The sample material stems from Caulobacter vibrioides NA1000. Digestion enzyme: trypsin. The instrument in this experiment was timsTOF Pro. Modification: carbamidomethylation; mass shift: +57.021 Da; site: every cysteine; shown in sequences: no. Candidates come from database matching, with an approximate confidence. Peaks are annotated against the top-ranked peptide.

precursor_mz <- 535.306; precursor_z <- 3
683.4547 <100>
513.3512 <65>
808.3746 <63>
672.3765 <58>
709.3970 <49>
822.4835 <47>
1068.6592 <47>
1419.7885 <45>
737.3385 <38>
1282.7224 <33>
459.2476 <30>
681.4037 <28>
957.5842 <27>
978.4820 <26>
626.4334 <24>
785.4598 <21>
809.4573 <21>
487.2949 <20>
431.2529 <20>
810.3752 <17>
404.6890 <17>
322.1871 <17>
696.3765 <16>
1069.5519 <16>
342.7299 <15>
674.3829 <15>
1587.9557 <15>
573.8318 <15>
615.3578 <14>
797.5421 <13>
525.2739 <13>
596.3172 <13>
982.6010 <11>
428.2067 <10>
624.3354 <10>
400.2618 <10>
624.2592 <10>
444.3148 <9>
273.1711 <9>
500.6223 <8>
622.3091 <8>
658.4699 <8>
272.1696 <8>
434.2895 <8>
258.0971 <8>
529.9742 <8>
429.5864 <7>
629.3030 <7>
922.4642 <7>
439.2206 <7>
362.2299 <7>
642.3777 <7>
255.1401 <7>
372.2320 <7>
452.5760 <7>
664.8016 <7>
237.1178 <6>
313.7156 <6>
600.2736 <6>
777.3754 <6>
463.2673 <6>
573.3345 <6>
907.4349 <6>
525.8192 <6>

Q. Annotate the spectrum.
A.
  272.1696 y(2)
  400.2618 y(3)
  513.3512 y(4)
  626.4334 y(5)
  313.7156 y(5)^2
  683.4547 y(6)
  434.2895 y(8)^2
  982.6010 y(9)
  573.3345 y(10)^2
  1282.7224 y(11)
  1419.7885 y(12)
  322.1871 b(3)
  459.2476 b(4)
  622.3091 b(5)
  737.3385 b(6)
  808.3746 b(7)
  404.6890 b(7)^2
  978.4820 b(9)
  255.1401 y(2)-NH3
  431.2529 a(4)

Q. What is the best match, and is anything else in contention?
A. ALHHYDAIGLLKPR
How sure: high

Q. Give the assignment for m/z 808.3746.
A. The ion observed at m/z 808.3746 is b(7). It represents the first 7 residues (ALHHYDA), charge 1+.

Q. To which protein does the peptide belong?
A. HTH-type transcriptional regulator SkgA (skgA, B8H172), residues 19 to 32.

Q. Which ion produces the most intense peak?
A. The annotation at m/z 683.4547 is y(6), which stands for the last 6 residues (GLLKPR), charge 1+.

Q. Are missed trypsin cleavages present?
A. No.